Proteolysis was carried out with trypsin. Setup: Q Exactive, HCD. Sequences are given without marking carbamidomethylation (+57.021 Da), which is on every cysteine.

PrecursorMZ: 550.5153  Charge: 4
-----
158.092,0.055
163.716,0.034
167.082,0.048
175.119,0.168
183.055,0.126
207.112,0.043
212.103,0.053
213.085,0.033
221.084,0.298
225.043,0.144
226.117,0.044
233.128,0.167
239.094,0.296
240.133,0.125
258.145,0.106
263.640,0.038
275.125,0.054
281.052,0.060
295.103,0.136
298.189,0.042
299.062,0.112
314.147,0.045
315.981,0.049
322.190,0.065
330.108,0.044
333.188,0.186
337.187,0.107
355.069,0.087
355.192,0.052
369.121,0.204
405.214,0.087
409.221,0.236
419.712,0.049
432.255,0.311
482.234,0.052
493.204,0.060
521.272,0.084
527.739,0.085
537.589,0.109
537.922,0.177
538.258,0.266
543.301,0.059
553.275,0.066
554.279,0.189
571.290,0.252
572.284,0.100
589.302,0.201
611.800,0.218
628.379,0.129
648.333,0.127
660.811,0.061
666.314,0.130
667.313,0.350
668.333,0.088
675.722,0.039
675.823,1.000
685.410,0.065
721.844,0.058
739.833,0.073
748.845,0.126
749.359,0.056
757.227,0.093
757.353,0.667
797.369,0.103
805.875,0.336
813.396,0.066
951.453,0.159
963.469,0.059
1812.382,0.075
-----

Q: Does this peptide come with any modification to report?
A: No, none.

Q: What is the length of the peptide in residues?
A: Number of residues: 18.

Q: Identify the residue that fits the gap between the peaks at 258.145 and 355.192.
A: For a gap of 97.047, the match is proline (P), with residue mass 97.053.

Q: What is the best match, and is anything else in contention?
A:
- EKPSFPYQDRPSTQESFR | 99%

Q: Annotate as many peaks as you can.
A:
| m/z | ion |
|---|---|
| 158.092 | y1-17 |
| 175.119 | y1 |
| 240.133 | b2-18 |
| 258.145 | b2 |
| 322.190 | y2 |
| 337.187 | b3-18 |
| 355.192 | b3 |
| 409.221 | y3 |
| 537.589 | y13(3+) |
| 537.922 | y13(3+)+i |
| 538.258 | y4 |
| 554.279 | y9(2+) |
| 571.290 | b5-18 |
| 589.302 | b5 |
| 611.800 | y10(2+) |
| 666.314 | y5 |
| 667.313 | y11-17(2+) |
| 668.333 | b6-18 |
| 675.823 | y11(2+) |
| 748.845 | y12-17(2+) |
| 749.359 | y6-18 |
| 757.353 | y12(2+) |
| 797.369 | y13-17(2+) |
| 805.875 | y13(2+) |
| 951.453 | y8 |